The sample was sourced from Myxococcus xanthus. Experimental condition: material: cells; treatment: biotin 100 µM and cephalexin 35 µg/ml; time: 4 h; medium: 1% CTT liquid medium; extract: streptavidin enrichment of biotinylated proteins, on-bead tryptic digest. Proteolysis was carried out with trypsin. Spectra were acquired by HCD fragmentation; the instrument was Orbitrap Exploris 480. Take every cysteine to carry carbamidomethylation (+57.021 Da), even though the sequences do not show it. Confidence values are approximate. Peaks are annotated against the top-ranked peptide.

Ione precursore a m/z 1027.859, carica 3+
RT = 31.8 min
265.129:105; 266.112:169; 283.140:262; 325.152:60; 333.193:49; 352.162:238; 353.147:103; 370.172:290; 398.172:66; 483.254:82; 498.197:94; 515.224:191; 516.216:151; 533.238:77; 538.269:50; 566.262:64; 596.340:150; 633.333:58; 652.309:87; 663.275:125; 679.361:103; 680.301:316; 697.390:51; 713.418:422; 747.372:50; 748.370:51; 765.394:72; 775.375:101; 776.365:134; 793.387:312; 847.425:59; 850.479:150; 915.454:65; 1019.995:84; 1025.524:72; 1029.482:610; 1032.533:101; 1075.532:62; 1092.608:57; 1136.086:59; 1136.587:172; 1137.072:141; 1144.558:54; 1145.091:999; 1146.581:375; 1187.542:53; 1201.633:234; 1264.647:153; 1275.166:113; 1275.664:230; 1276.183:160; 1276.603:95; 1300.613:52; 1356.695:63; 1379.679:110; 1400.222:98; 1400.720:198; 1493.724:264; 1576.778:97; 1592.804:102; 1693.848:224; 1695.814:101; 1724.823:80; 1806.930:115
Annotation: 265.129 (b3-18) | 266.112 (b3-17) | 283.140 (b3) | 352.162 (b4-18) | 353.147 (b4-17) | 370.172 (b4) | 398.172 (int. SYF) | 483.254 (int. PQGSI) | 515.224 (b5-18) | 516.216 (b5-17) | 533.238 (b5) | 566.262 (int. PASYF) | 596.340 (int. PQGSII) | 652.309 (a6) | 663.275 (b6-17) | 680.301 (b6) | 713.418 (y7) | 747.372 (y14(2+)) | 765.394 (a7) | 775.375 (b7-18) | 776.365 (b7-17) | 793.387 (b7) | 847.425 (y16(2+)) | 850.479 (y8) | 1032.533 (y20(2+)) | 1075.532 (b10) | 1092.608 (y10) | 1136.086 (y22-18(2+)) | 1136.587 (y22-17(2+)) | 1144.558 (b11-18) | 1145.091 (y22(2+)) | 1201.633 (y23(2+)) | 1264.647 (y12) | 1275.166 (y24(2+)) | 1275.664 (y24(2+) isotope) | 1356.695 (y25(2+)) | 1379.679 (y13) | 1400.222 (y26(2+)) | 1400.720 (y26(2+) isotope) | 1493.724 (y14) | 1592.804 (y15) | 1693.848 (y16) | 1806.930 (y17)
Proposed peptides:
  NPASYFLPQGSIITVNDGDEIHPGEVIAK	confident, 99%
Molecular formula: C138H213N35O45 | Cleavages seen: 16 of 28 | Source protein: DNA-directed RNA polymerase subunit beta' (rpoC, Q1D7U2) | Protein positions: 1081-1109 | Observed mass: 3080.555 Da